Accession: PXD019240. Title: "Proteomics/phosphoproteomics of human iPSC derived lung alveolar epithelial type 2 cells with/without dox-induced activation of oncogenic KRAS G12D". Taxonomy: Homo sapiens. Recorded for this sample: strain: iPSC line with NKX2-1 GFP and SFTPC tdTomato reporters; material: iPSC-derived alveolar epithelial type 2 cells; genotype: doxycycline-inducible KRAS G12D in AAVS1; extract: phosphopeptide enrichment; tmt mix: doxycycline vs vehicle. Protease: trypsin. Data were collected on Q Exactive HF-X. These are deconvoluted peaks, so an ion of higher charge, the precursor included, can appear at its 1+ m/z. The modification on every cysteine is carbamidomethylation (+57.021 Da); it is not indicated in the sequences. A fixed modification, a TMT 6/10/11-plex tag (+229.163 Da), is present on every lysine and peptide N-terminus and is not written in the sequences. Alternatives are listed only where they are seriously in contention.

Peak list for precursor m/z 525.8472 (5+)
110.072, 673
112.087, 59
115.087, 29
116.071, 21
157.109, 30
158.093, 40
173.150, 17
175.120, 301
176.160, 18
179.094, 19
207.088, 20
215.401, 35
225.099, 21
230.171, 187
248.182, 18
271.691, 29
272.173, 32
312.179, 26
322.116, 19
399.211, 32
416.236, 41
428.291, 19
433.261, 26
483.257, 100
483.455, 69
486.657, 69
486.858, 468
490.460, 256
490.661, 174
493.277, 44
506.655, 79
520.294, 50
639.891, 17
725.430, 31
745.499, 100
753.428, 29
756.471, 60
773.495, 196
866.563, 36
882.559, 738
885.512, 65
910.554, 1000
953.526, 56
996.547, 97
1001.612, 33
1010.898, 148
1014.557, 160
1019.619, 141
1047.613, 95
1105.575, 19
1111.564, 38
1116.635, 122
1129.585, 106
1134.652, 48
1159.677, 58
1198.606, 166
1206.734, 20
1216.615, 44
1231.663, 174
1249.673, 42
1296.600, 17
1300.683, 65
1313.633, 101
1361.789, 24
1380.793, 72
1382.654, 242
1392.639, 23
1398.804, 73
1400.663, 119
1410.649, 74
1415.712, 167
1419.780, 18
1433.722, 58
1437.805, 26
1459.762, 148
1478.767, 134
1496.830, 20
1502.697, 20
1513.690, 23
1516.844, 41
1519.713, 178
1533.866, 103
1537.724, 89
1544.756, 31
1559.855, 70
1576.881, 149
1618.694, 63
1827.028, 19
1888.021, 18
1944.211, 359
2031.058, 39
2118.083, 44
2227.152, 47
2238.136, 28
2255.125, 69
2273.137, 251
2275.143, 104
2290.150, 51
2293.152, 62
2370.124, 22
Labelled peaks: 175.120: y1+ +R; 312.179: y2+ +H; 399.211: y3+ +S; 756.471: y4+ +K; 885.512: y5+ +E; 1014.557: y6+ +E; 1129.585: y7+ +D; 416.236: b2+ +GE; 773.495: b3+ +K; 910.554: b4+ +H; 1047.613: b5+ +H; 157.109: y1-H2O+; 158.093: y1-NH3+; 996.547: y6-H2O+; 1111.564: y7-H2O+; 1198.606: y8-H3PO4+; 1313.633: y9-H3PO4+; 1116.635: b6-H3PO4+; 1231.663: b7-H3PO4+; 1513.690: b9-H3PO4+; 745.499: a3+; 882.559: a4+; 1019.619: a5+; 110.072: imm(H); 112.087: imm(R-NH3); 230.171: cleaved tag
Putative peptide: GEKHHS[Phospho]DS[Phospho]DEEKSHR - very strong, 99%
Mods: phosphorylation on S6 and phosphorylation on S8
Calculated monoisotopic mass: 2624.1990 Da
Mass error: +0.2 ppm
Backbone bonds with an ion: 11 of 14
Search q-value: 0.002
Protein match: Zinc finger CCCH domain-containing protein 4 (ZC3H4, Q9UPT8)